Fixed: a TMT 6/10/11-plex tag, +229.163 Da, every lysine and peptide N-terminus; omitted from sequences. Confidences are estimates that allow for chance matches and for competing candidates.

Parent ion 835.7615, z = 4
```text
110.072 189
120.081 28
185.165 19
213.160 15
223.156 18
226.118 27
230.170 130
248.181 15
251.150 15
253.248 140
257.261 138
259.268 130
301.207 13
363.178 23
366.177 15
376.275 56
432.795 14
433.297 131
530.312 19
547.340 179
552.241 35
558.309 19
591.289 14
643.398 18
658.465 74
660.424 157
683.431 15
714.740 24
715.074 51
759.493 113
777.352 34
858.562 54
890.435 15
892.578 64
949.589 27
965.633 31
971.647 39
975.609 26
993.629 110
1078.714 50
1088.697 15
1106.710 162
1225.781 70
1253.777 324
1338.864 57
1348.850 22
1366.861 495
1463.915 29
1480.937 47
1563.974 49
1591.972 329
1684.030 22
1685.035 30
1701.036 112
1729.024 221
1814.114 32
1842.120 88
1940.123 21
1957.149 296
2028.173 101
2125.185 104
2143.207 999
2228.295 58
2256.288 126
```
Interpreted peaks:
mz,ion
376.275,y1 +K
433.297,y2 +G
547.340,y3 +N
660.424,y4 +L
759.493,y5 +V
858.562,y6 +V
971.647,y7 +L
301.207,b1 +A
658.465,b2 +K
892.578,b4 +PH
993.629,b5 +T
1106.710,b6 +I
1253.777,b7 +F
1366.861,b8 +L
1463.915,b9 +P
1591.972,b10 +Q
1729.024,b11 +H
1842.120,b12 +I
1957.149,b13 +D
2028.173,b14 +A
2143.207,b15 +D
715.074,b15³⁺
2256.288,b16 +L
530.312,y3-NH3
643.398,y4-NH3
683.431,y11-H2O²⁺
975.609,b5-H2O
1088.697,b6-H2O
1348.850,b8-H2O
1940.123,b13-NH3
2125.185,b15-H2O
965.633,a5
1078.714,a6
1225.781,a7
1338.864,a8
1563.974,a10
1701.036,a11
1814.114,a12
2228.295,a16
185.165,int LV-CO
213.160,int LV
223.156,int HI-CO
226.118,int PQ
251.150,int HI
363.178,int PQH
366.177,int HID
591.289,int PQHID
110.072,imm(H)
120.081,imm(F)
230.170,intact tag
Interpretation: AKPHTIFLPQHIDADLILVVLNGK
Conf.: 0.99
Elemental formula: C148[13C]12H262N35[15N]3O38
Intensity explained: 89%
Backbone bonds with an ion: 22 of 23
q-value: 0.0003
Neutral mass: 3339.017 Da
Order not shown by the fragments: P3-H4

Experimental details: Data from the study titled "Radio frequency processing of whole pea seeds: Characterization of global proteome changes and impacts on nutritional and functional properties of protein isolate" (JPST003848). The sample is from Lathyrus oleraceus subsp. oleraceus. Experimental condition: material: seed protein isolate. enzyme=trypsin. Data were collected on Q Exactive.